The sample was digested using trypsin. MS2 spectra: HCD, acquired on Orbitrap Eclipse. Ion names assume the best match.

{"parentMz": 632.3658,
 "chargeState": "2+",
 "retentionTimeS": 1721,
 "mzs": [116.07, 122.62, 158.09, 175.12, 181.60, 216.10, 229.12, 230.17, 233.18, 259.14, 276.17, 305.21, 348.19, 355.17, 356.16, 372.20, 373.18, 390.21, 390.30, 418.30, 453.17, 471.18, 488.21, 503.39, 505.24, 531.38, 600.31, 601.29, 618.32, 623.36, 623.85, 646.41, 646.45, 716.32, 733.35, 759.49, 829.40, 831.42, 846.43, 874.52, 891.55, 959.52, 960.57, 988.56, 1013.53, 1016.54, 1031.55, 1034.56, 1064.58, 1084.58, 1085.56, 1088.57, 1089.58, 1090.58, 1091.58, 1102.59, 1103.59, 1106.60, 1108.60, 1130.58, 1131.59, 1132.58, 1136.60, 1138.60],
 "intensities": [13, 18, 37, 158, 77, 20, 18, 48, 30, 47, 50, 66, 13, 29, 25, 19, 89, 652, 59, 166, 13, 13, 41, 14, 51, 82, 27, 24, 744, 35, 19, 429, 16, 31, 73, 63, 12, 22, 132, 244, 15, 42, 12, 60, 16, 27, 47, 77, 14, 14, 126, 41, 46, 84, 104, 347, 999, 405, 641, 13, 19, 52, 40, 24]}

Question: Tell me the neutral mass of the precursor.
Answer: 1262.717 Da, calculated as (m/z − 1.00728) × 2.

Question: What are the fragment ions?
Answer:
175.12  y1 +R
276.17  y2 +T
390.21  y3 +N
505.24  y4 +D
618.32  y5 +I
733.35  y6 +D
846.43  y7 +L
418.30  b1 +[TMTpro]-L
531.38  b2 +L
646.41  b3 +D
759.49  b4 +I
874.52  b5 +D
988.56  b6 +N
158.09  y1-NH3
259.14  y2-NH3
372.20  y3-H2O
373.18  y3-NH3
488.21  y4-NH3
600.31  y5-H2O
601.29  y5-NH3
716.32  y6-NH3
829.40  y7-NH3
390.30  a1
503.39  a2
960.57  a6
623.36  p-H2O++
623.85  p-NH3++
216.10  int. NT
229.12  int. LD
305.21  whole tag

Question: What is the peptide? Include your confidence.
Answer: [TMTpro]-LLDIDNTR (confident, 99%)

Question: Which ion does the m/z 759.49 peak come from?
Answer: That peak, m/z 759.49, is b4: the first 4 residues (LLDI), charge 1+.